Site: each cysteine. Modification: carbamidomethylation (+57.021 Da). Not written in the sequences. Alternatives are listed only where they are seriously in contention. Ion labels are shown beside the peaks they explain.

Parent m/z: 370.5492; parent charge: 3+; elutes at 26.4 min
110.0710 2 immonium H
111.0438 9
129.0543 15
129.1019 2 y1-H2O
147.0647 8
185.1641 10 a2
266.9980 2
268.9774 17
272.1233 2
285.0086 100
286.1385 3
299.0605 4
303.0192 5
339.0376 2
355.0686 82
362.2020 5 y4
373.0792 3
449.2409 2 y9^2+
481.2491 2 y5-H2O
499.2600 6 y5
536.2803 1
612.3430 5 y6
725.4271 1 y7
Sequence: LVGDILHGTGK (0.90)
Calculated mass: 1108.6241 Da; Precursor mass error: +1.5 ppm; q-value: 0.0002; Order not shown by the fragments: L1-V2, G3-D4, G8-K11

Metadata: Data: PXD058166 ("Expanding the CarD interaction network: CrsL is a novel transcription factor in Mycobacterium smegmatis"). The sample was taken from Mycolicibacterium smegmatis. Sample details: material: cells; genotype: wild type (untagged); time: stationary phase (24 h); medium: Middlebrook 7H9 with 0.2% glycerol and 0.05% Tween 80; extract: anti-FLAG immunoprecipitation eluate. Proteolysis was carried out with trypsin. Mass spectrometer Orbitrap Fusion Lumos, fragmentation HCD.